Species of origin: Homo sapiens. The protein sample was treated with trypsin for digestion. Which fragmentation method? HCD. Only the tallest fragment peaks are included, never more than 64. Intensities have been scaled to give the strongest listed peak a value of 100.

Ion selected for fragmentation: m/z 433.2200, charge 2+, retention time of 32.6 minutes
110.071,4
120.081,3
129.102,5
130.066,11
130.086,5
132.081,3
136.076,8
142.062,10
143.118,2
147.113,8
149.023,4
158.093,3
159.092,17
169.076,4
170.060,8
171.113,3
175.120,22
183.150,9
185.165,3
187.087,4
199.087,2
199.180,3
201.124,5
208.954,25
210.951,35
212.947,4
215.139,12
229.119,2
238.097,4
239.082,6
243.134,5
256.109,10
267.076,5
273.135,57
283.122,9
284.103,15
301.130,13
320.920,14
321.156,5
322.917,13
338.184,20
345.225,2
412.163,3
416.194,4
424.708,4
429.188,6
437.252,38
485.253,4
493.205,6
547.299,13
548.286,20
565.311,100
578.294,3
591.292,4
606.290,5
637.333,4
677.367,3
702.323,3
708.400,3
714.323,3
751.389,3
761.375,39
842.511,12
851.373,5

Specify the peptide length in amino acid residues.
6 residues long.

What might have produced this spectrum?
- NWQVYR (confidence 99%)

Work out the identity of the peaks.
565.311 y4, 273.135 a2, 437.252 y3, 175.120 y1, 338.184 y2, 548.286 y4-NH3, 159.092 Imm-W, 284.103 b2-NH3, 547.299 y4-H2O, 301.130 b2, 283.122 b2-H2O, 136.076 Imm-Y, 429.188 b3, 321.156 y2-NH3, 424.708 p-NH3++, 751.389 y5, 412.163 b3-NH3, 158.093 y1-NH3